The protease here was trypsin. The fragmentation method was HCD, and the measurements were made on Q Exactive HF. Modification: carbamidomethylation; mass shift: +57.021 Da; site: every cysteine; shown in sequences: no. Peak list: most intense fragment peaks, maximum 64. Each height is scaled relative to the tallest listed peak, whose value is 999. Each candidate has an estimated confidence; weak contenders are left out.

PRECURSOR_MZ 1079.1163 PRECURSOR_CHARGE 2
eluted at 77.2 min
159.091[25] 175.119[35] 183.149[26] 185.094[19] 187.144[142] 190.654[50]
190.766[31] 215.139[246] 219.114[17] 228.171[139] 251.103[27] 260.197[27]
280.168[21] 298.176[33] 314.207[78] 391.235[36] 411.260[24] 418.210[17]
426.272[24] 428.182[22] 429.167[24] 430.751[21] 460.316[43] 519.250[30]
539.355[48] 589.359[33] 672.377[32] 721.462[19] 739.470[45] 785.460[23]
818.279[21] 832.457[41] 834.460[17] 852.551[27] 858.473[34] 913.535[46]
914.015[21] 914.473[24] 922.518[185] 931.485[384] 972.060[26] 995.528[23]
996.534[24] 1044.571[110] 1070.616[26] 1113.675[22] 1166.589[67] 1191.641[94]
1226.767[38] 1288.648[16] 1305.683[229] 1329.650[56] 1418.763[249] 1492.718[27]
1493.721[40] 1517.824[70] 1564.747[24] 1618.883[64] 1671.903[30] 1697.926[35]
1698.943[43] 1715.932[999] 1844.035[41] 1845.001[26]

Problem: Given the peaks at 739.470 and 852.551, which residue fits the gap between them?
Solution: A residue mass of 113.084, that of leucine or isoleucine (L/I), matches the observed gap of 113.081.

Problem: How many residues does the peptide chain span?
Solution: Its length is 20 residues.

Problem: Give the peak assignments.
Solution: 175.12 = y1; 418.21 = y4; 519.25 = y5; 931.49 = y9; 1044.57 = y10; 1191.64 = y11; 1305.68 = y12; 1418.76 = y13; 1517.82 = y14; 1618.88 = y15; 1715.93 = y16; 858.47 = y16 2+; 1844.04 = y17; 922.52 = y17 2+; 972.06 = y18 2+; 215.14 = b2; 314.21 = b3; 539.36 = b5; 739.47 = b7; 852.55 = b8; 1113.68 = b10; 1226.77 = b11; 1288.65 = y12-NH3; 1697.93 = y16-H2O; 914.02 = y17-NH3 2+; 721.46 = b7-H2O; 187.14 = a2; 1070.62 = precursor-NH3 2+; 228.17 = internal VK; 280.17 = internal PTV-H2O; 298.18 = internal PTV; 411.26 = internal PTVI; 426.27 = internal VKPT; 672.38 = internal PTVINF; 1698.94 = y16-H2O M+1

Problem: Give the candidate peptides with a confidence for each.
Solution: TLVKPTVINFIPTTLTAGDR
Match probability: 99%
Alternative assignments: none